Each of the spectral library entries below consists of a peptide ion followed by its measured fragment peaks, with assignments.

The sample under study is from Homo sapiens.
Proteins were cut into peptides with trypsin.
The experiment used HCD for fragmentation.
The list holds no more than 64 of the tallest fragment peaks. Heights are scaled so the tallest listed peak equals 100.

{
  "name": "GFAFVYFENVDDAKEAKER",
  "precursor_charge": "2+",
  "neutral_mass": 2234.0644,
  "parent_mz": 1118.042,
  "MZ": [175.119, 177.102, 191.118, 205.097, 219.113, 219.149, 276.134, 304.162, 318.181, 321.160, 330.181, 375.203, 378.182, 395.208, 420.229, 423.203, 432.257, 439.199, 477.250, 493.245, 494.277, 503.294, 522.272, 538.266, 541.245, 558.272, 586.266, 632.337, 640.313, 657.340, 685.335, 733.334, 760.433, 775.877, 804.410, 814.384, 831.470, 832.403, 848.899, 850.950, 857.409, 906.943, 946.497, 961.448, 980.478, 1015.997, 1025.508, 1054.487, 1061.524, 1100.522, 1109.036, 1109.533, 1160.589, 1174.560, 1257.611, 1274.635, 1385.666, 1386.662, 1403.678, 1533.724, 1550.746, 1696.789, 1713.810, 1812.880],
  "relInt": [24, 12, 5, 27, 8, 5, 87, 16, 9, 5, 10, 19, 13, 34, 8, 60, 14, 6, 17, 5, 38, 35, 44, 8, 9, 6, 12, 26, 13, 16, 29, 5, 15, 20, 7, 6, 70, 11, 7, 5, 56, 28, 51, 9, 26, 18, 6, 43, 60, 5, 18, 38, 26, 10, 9, 64, 10, 12, 63, 7, 83, 11, 100, 24],
  "ion": ["y1", "a2", "int(FA-CO)", "b2", "int(FA)", "", "b3", "y2", "int(AFV)", "", "", "", "", "a4", "", "b4", "y3", "", "", "", "a5", "y4", "b5", "", "", "", "", "y5", "", "a6", "b6", "", "y6", "y13++", "a7", "", "y7", "b7", "y14-NH3++", "", "y14++", "y15++", "y8", "b8", "y16++", "y17++", "", "", "y9", "", "prec-H2O++", "prec-NH3++", "y10", "b10", "y11-NH3", "y11", "y12-H2O", "y12-NH3", "y12", "y13-NH3", "y13", "y14-NH3", "y14", "y15"]
}
Conf.: firm, 99%

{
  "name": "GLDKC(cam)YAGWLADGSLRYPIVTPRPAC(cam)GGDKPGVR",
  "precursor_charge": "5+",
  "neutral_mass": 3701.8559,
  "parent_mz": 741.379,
  "MZ": [296.105, 315.144, 324.099, 331.209, 395.138, 428.260, 452.158, 512.239, 526.235, 526.736, 556.269, 556.353, 574.263, 589.066, 589.318, 636.087, 664.106, 683.855, 684.347, 684.550, 707.556, 707.757, 734.368, 737.323, 779.750, 783.911, 785.091, 808.368, 819.905, 823.429, 841.434, 847.108, 848.925, 865.381, 878.804, 884.439, 884.803, 888.980, 889.464, 899.454, 946.812, 947.152, 947.499, 957.470, 963.993, 965.844, 973.483, 989.517, 989.847, 992.484, 1043.867, 1049.547, 1050.170, 1050.828, 1051.470, 1052.457, 1053.477, 1056.543, 1057.526, 1097.548, 1113.552, 1156.038, 1170.564, 1207.092],
  "relInt": [18, 4, 4, 4, 10, 51, 4, 14, 4, 4, 4, 41, 13, 17, 17, 5, 5, 5, 9, 5, 4, 5, 10, 10, 4, 14, 43, 12, 4, 41, 14, 100, 5, 25, 5, 4, 51, 10, 8, 15, 4, 14, 12, 5, 5, 23, 5, 12, 39, 20, 4, 5, 10, 5, 29, 16, 5, 4, 4, 5, 4, 4, 4, 5],
  "ion": ["int(C(cam)Y-CO)", "int(AGW)", "int(C(cam)Y)", "y3", "int(C(cam)YA)", "y4", "int(C(cam)YAG)", "", "b9++", "b9++ iso1", "", "y5", "b5", "", "", "", "", "y13++", "y31^5", "y31^5 iso1", "", "", "y14++", "b6", "", "y15++", "y22+++", "b7", "", "y23+++", "", "y24+++", "", "b8", "", "", "y25+++", "y17++", "", "", "", "", "", "", "", "y27+++", "b26+++", "y28+++", "y28+++ iso1", "b27+++", "y29+++", "", "", "", "b9", "", "", "", "", "", "y11", "", "", ""]
}
Conf.: firm, 99%

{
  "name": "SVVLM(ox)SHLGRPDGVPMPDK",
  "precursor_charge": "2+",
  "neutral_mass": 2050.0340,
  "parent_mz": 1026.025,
  "MZ": [129.102, 130.086, 147.113, 159.113, 187.108, 201.105, 213.087, 229.100, 231.098, 262.140, 278.153, 286.177, 341.182, 349.118, 349.191, 359.193, 387.170, 399.261, 409.193, 426.210, 434.207, 441.180, 450.239, 462.201, 486.238, 490.233, 523.281, 587.286, 660.269, 718.892, 731.303, 732.885, 743.376, 749.414, 781.415, 813.478, 814.936, 883.473, 921.481, 955.458, 962.522, 994.026, 1017.528, 1032.597, 1096.602, 1111.565, 1168.578, 1244.676, 1281.659, 1301.706, 1308.672, 1372.771, 1400.770, 1418.728, 1436.772, 1437.797, 1464.763, 1505.749, 1508.726, 1588.793, 1600.859, 1628.864, 1665.850, 1692.863],
  "relInt": [8, 4, 15, 10, 20, 3, 8, 6, 4, 14, 4, 27, 11, 5, 4, 100, 4, 7, 4, 5, 6, 7, 6, 7, 4, 6, 3, 36, 4, 4, 5, 8, 9, 4, 4, 5, 5, 4, 4, 5, 15, 19, 4, 6, 4, 3, 15, 16, 12, 4, 7, 16, 16, 9, 11, 6, 13, 10, 4, 6, 9, 12, 5, 5],
  "ion": ["y1-H2O", "y1-NH3", "y1", "a2", "b2", "int(PM-CO)", "int(PD)", "int(PM)", "", "y2", "", "b3", "y3-H2O", "", "", "y3", "", "b4", "", "int(GRPD)", "", "int(PMPD)", "", "", "", "y4", "", "y5", "", "", "", "b14++", "y7", "", "b15++", "", "", "b8", "", "y9", "", "prec-CH4SO++", "", "b10-CH4SO", "b10", "y10", "y11", "b12-CH4SO", "y12", "b13-CH4SO", "b12", "", "b14-CH4SO", "y13", "a14", "", "b14", "y14", "", "y15-CH4SO", "", "b16-CH4SO", "", "b16"]
}
Conf.: firm, 99%

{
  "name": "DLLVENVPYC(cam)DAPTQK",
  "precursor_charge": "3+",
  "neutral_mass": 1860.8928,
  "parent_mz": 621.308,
  "MZ": [102.056, 120.081, 129.103, 130.087, 133.043, 136.076, 143.118, 147.113, 155.082, 171.150, 173.093, 173.129, 183.077, 185.165, 186.124, 199.145, 201.087, 201.124, 207.113, 213.161, 217.099, 226.083, 229.119, 233.129, 235.108, 244.093, 248.161, 258.145, 261.123, 330.145, 342.203, 343.163, 349.209, 399.167, 417.178, 441.272, 456.246, 473.273, 512.250, 525.279, 536.180, 540.245, 544.310, 555.317, 582.789, 607.220, 656.327, 659.339, 684.358, 712.869, 713.370, 718.376, 729.352, 756.385, 756.885, 761.898, 783.427, 792.415, 819.369, 829.918, 830.422, 907.435, 982.429, 1079.485],
  "relInt": [11, 100, 28, 10, 9, 20, 10, 23, 14, 20, 22, 11, 12, 10, 7, 19, 20, 85, 15, 8, 8, 7, 69, 20, 8, 16, 14, 10, 12, 9, 38, 29, 14, 22, 12, 10, 12, 35, 8, 11, 11, 56, 24, 9, 15, 7, 58, 21, 8, 22, 30, 8, 10, 36, 51, 15, 11, 12, 33, 16, 25, 9, 15, 56],
  "ion": ["immonium E", "", "y1-H2O", "y1-NH3", "immonium C(cam)", "immonium Y", "", "y1", "", "", "", "", "", "", "", "", "", "a2", "", "", "", "", "b2", "", "", "", "", "y2-NH3", "", "", "b3", "int(VEN)", "", "", "", "b4", "y4-NH3", "y4", "", "", "int(PYC(cam)D)", "y9++", "y5", "", "", "int(PYC(cam)DA)", "", "y6", "b6", "", "", "", "", "", "", "", "b7", "", "y7", "", "", "", "y8", "y9"]
}
Conf.: firm, 99%

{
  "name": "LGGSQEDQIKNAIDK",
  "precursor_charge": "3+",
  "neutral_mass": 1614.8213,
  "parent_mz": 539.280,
  "MZ": [101.071, 101.734, 102.055, 110.071, 120.081, 129.102, 130.086, 136.076, 142.099, 143.118, 147.113, 150.929, 150.939, 171.112, 171.146, 175.119, 182.103, 185.165, 187.145, 191.119, 202.082, 216.099, 219.113, 225.572, 228.136, 237.125, 262.139, 312.131, 316.765, 375.171, 376.148, 379.281, 388.076, 506.897, 560.312, 587.317, 593.280, 643.339, 651.352, 688.410, 694.336, 694.866, 695.348, 723.362, 724.389, 742.882, 743.383, 751.875, 778.093, 801.359, 801.502, 807.662, 808.439, 843.019, 857.403, 884.489, 984.482, 1044.600, 1072.944, 1129.551, 1139.121, 1173.641, 1347.512, 1356.682],
  "relInt": [5, 5, 5, 8, 39, 19, 9, 34, 5, 14, 20, 6, 5, 23, 5, 6, 5, 5, 13, 15, 6, 10, 16, 5, 5, 9, 40, 11, 5, 8, 5, 5, 5, 5, 9, 11, 16, 10, 10, 19, 11, 13, 15, 35, 10, 17, 19, 100, 6, 6, 9, 6, 6, 7, 17, 6, 6, 12, 6, 7, 6, 13, 6, 8],
  "ion": ["immonium Q", "", "immonium E", "", "", "y1-H2O", "y1-NH3", "", "", "a2", "y1", "", "", "b2", "", "", "", "", "", "", "int(GGS)", "", "", "", "b3", "", "y2", "", "", "", "", "", "", "", "y5", "y10++", "", "", "", "y6", "", "y12++", "", "y13++", "", "y14-H2O++", "y14-H2O++ iso1", "y14++", "", "", "", "", "", "", "", "", "", "", "", "", "", "", "", ""]
}
Conf.: firm, 99%